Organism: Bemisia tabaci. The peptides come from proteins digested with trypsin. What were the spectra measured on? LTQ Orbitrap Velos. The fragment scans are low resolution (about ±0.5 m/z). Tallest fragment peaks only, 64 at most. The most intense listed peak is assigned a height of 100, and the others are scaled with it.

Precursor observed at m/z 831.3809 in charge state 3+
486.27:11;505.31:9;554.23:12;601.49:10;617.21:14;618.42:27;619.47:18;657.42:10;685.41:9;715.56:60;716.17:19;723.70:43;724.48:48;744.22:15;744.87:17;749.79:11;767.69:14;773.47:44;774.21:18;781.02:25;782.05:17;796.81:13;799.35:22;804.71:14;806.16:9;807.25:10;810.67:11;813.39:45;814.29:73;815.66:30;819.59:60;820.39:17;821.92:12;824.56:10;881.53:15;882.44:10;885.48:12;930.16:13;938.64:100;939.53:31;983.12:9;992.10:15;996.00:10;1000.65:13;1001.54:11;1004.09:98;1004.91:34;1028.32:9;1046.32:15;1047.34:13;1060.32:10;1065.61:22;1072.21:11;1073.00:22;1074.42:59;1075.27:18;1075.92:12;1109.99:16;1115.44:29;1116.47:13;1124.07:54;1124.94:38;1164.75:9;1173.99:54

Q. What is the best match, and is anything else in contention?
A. SSSSHMNNSNPNPSRGDSSGFVVK 99%

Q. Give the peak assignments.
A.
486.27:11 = b5;505.31:9 = ?;554.23:12 = ?;601.49:10 = ?;617.21:14 = b6;618.42:27 = y12++ or y6-H2O;619.47:18 = ?;657.42:10 = ?;685.41:9 = ?;715.56:60 = y20+++;716.17:19 = ?;723.70:43 = y14++ or y7;724.48:48 = ?;744.22:15 = ?;744.87:17 = ?;749.79:11 = ?;767.69:14 = ?;773.47:44 = y22+++;774.21:18 = ?;781.02:25 = y15++;782.05:17 = ?;796.81:13 = ?;799.35:22 = b15++;804.71:14 = ?;806.16:9 = ?;807.25:10 = ?;810.67:11 = ?;813.39:45 = ?;814.29:73 = ?;815.66:30 = ?;819.59:60 = ?;820.39:17 = ?;821.92:12 = ?;824.56:10 = y16++;881.53:15 = y17++;882.44:10 = ?;885.48:12 = b17++;930.16:13 = ?;938.64:100 = y18++;939.53:31 = ?;983.12:9 = ?;992.10:15 = ?;996.00:10 = ?;1000.65:13 = ?;1001.54:11 = ?;1004.09:98 = y19++;1004.91:34 = ?;1028.32:9 = b10-H2O;1046.32:15 = b10;1047.34:13 = ?;1060.32:10 = ?;1065.61:22 = ?;1072.21:11 = ?;1073.00:22 = ?;1074.42:59 = b21++;1075.27:18 = ?;1075.92:12 = ?;1109.99:16 = ?;1115.44:29 = ?;1116.47:13 = ?;1124.07:54 = b22++;1124.94:38 = ?;1164.75:9 = ?;1173.99:54 = b23++

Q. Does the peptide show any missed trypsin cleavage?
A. Cleavage was missed after R15, for a total of 1.

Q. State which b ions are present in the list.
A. b5, b6, b10, b15, b17, b21, b22 and b23.

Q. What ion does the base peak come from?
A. It is y18++ at m/z 938.64: the last 18 residues (NNSNPNPSRGDSSGFVVK), charge 2+.